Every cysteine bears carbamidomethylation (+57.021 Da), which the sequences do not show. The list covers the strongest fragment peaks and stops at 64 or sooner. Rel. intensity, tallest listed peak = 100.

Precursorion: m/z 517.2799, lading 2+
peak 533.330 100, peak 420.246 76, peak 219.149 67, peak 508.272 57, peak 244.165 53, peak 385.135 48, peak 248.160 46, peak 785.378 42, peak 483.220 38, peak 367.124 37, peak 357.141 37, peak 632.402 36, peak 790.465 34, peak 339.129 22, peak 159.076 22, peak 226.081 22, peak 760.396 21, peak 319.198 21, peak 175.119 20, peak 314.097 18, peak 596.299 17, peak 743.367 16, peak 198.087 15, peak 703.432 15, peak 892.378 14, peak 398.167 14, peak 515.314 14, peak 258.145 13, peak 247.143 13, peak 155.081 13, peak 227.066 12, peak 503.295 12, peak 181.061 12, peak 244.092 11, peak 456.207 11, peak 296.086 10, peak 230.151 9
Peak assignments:
| m/z | ion |
|---|---|
| 159.08 | internal SA |
| 226.08 | b2-H2O |
| 227.07 | b2-NH3 |
| 230.15 | y2-H2O |
| 244.09 | b2 |
| 248.16 | y2 |
| 258.15 | internal SAV |
| 314.10 | b3-NH3 |
| 319.20 | y3 |
| 385.14 | b4-NH3 |
| 420.25 | y4 |
| 483.22 | b5-H2O |
| 508.27 | precursor-H2O++ |
| 515.31 | y5-H2O |
| 533.33 | y5 |
| 596.30 | b6-H2O |
| 632.40 | y6 |
| 703.43 | y7 |
| 790.47 | y8 |
Possible sequences:
  QDSAVLTATK: 99%
Mods: none
Formula: C43H76N12O17
Calculated monoisotopic mass: 1032.5451 Da
Precursor mass error: +0.1 ppm
Share of listed intensity explained: 59%
Backbone bonds with an ion: 7 of 9
Protein: AsmA domain-containing protein (PA5146, Q9HU38)
Protein positions: 519-528
Protein's organism: Pseudomonas aeruginosa

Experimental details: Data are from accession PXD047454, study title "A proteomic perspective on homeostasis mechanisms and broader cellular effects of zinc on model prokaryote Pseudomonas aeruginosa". Sample organism: Pseudomonas aeruginosa PAO1. Proteomic study of how zinc availability affects Pseudomonas aeruginosa, comparing cultures grown in M9 minimal medium with or without 14.2 µM added Zn2+. Strain MPAO1 and a cntM knockout unable to make the zinc-complexing metabolite pseudopaline were used, with biological triplicates analysed by both DDA and DIA. Recorded for this sample: material: cells; medium: M9 minimal medium; time: 16 h (mid-log phase). The peptides come from proteins digested with trypsin. Instrument for these spectra: Q Exactive.